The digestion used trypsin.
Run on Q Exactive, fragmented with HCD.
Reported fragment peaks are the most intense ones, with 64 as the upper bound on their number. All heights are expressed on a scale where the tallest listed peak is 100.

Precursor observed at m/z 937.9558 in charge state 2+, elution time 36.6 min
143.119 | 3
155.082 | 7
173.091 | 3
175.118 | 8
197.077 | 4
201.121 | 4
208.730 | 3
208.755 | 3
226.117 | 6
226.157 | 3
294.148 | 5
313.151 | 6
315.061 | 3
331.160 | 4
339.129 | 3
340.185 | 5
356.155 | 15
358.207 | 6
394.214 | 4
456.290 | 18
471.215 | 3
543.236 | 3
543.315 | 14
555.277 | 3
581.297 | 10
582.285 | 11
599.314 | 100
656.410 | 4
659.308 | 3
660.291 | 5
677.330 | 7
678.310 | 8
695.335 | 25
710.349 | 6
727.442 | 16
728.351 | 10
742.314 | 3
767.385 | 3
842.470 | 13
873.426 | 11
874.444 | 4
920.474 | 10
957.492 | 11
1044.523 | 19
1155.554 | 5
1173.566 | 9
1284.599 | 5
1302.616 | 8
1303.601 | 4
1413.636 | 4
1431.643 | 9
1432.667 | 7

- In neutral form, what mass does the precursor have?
  The calculation (m/z − 1.00728) × 2 returns 1873.897 Da.

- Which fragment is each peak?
  1044.52 = y(10); 456.29 = y(4); 727.44 = y(7); 543.32 = y(5); 842.47 = y(8); 957.49 = y(9); 1431.64 = y(13); 1173.57 = y(11); 175.12 = y(1); 1302.62 = y(12); 155.08 = b(2)-18; 313.15 = b(4)-18; 226.12 = b(3)-18; 1284.60 = y(12)-18; 1155.55 = y(11)-18; 1413.64 = y(13)-18; 656.41 = y(6); 331.16 = b(4); 555.28 = b(6)-18; 173.09 = b(2)

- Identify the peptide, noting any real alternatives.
  ATASLEEESN[Deamidated]DALSPAIR
Probability correct: 0.99